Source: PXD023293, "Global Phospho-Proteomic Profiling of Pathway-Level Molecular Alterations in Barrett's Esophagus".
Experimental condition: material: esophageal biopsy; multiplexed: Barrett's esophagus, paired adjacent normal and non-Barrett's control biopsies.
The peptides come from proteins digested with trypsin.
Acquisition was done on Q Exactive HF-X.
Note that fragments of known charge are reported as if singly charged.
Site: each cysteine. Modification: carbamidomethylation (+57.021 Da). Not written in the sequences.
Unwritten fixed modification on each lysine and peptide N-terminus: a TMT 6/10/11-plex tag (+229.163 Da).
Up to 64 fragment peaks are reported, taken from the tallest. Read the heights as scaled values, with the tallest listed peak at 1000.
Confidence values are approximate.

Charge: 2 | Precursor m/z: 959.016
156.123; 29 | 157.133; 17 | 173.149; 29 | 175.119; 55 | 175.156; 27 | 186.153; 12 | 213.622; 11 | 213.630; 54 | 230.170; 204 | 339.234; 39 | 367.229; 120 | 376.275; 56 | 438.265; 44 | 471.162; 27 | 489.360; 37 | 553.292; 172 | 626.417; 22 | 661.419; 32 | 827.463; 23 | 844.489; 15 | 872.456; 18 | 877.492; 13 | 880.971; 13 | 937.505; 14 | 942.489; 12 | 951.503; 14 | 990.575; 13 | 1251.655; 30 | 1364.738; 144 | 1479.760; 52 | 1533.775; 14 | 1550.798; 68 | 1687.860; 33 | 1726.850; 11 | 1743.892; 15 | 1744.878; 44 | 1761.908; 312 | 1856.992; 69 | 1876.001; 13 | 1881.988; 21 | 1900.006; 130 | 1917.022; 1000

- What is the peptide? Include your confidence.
  - HADICTLSEKER (99%)

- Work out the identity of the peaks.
  175.12 y1 | 230.17 cleaved tag | 339.23 a1 | 367.23 b1 | 438.27 b2 | 553.29 b3 | 661.42 y3 | 877.49 y5 | 990.58 y6 | 1251.66 y8 | 1364.74 y9 | 1479.76 y10 | 1533.78 y11-NH3 | 1550.80 y11 | 1917.02 prec

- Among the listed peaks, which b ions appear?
  b1, b2 and b3.

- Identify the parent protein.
  Albumin (ALB, P02768), residues 534 to 545.

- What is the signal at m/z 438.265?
  The signal at m/z 438.265 is annotated b2: the first 2 residues (HA), charge 1+.